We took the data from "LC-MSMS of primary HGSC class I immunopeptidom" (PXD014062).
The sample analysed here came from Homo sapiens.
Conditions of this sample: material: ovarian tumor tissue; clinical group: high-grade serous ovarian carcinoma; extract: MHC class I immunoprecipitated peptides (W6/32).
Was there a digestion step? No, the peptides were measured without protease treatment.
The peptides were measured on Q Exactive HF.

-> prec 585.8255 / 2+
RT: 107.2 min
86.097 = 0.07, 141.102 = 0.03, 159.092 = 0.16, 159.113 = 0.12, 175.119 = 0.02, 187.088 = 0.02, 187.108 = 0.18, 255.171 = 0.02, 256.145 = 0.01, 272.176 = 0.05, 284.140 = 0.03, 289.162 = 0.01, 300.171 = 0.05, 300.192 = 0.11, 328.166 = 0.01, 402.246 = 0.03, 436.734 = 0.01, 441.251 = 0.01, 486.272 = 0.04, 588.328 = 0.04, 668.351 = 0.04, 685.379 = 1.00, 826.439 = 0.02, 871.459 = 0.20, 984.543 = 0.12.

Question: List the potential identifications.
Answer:
- SVLWPWINR	firm

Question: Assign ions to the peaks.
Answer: immonium L/I 86.097 | immonium W 159.092 | a2 159.113 | y1 175.119 | b2 187.108 | WP-CO internal 256.145 | LW-CO internal 272.176 | WP internal 284.140 | y2 289.162 | LW internal 300.171 | b3 300.192 | y3 402.246 | b4 486.272 | y4 588.328 | y5-NH3 668.351 | y5 685.379 | y6 871.459 | y7 984.543

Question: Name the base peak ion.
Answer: The annotation at m/z 685.379 is y5, which stands for the last 5 residues (PWINR), charge 1+.